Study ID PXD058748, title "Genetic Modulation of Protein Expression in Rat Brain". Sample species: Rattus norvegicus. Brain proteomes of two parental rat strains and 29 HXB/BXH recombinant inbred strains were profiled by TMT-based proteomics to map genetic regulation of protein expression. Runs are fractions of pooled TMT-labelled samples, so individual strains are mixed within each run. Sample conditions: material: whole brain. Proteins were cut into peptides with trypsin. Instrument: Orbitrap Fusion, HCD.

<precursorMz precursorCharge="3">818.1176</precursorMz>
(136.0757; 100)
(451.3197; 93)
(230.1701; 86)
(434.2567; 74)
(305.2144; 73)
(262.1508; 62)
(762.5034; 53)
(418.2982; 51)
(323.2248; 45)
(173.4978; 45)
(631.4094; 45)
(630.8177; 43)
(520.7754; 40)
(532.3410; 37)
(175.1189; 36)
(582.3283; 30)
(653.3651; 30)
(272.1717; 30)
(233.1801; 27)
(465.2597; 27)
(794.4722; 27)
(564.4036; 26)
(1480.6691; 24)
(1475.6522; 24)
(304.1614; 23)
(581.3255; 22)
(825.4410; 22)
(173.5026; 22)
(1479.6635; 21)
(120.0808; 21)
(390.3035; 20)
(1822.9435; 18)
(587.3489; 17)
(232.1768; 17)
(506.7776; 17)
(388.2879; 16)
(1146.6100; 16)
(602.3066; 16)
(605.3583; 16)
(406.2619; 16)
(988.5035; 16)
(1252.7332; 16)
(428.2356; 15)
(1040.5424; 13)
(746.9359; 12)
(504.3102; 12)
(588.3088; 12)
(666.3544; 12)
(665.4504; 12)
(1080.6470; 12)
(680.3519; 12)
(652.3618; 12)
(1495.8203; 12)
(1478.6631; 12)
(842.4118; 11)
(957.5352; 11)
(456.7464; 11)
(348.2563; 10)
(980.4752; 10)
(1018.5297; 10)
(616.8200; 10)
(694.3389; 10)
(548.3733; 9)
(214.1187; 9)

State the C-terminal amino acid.
Residue: arginine (R).

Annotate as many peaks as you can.
y1 +R 175.1189
y2 +P 272.1717
y7 1080.6470
y9 +AT 1252.7332
y11 +NE 1495.8203
b1 +(tmtpro)-I 418.2982
b2 +N 532.3410
b3 +V 631.4094
b4 +Y 794.4722
b5 +Y 957.5352
a1 390.3035
imm Y 136.0757
intact tag 305.2144

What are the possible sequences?
(tmtpro)-INVYYNEATGGK(tmtpro)YVPR, confident